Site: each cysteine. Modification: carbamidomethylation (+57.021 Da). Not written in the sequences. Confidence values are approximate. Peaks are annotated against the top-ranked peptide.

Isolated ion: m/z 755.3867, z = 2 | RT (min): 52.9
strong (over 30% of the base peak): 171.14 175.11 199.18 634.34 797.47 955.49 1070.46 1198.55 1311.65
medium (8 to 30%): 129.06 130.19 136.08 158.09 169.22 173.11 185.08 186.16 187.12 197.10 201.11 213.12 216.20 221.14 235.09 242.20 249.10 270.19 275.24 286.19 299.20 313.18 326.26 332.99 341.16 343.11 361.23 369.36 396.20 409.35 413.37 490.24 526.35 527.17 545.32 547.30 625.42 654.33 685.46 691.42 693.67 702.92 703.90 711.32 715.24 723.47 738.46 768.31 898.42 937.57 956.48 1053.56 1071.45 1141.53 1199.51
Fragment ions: 136.08 immonium Y, 158.09 y1-NH3, 171.14 a2, 175.11 y1, 199.18 b2, 341.16 a4, 547.30 y4, 634.34 y5, 797.47 y6, 898.42 y7, 955.49 y8, 956.48 y8 M+1, 1070.46 y9, 1071.45 y9 M+1, 1141.53 y10, 1198.55 y11, 1199.51 y11 M+1, 1311.65 y12
Peptide call: VVLGAN(+0.98)GTYSCLVR (very high)
Chemical formula: C65H108N18O21S | Calculated monoisotopic mass: 1508.7657 Da | Mass error: -4.5 ppm | Explained intensity: 57% | Backbone bonds with an ion: 10 of 13 | From protein: CD276 antigen (CD276, Q5ZPR3) | Protein's organism: Homo sapiens | Stretches of unproven order: C11-V13

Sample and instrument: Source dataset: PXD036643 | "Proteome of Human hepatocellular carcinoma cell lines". The sample under study is from Homo sapiens. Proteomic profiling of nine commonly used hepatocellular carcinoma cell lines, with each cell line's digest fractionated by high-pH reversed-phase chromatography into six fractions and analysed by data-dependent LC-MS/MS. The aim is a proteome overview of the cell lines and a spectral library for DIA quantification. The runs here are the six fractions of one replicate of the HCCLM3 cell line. Peptides were produced with trypsin as the protease. Mass spectrometer Q Exactive HF, fragmentation HCD. Fragment m/z values are accurate only to about 0.5.